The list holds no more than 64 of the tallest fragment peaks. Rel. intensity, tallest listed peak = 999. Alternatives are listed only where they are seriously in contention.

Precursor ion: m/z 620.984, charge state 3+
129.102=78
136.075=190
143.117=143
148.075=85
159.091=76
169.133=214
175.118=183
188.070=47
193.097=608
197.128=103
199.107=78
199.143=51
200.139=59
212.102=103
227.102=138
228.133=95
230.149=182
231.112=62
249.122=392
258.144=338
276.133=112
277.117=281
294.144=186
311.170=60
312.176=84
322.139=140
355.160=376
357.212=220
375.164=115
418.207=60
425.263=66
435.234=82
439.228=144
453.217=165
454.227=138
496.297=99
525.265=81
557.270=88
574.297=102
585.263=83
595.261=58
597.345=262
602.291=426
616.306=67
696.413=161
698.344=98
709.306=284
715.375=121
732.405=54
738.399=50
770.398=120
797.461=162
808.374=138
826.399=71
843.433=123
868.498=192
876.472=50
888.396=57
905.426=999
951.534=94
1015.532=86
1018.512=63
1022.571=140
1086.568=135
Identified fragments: no assignments
Ranking: no reliable match
Neutral mass: 1859.930 Da

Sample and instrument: The sample: material: liver. The proteins were cleaved with trypsin. Fragmentation mode: HCD.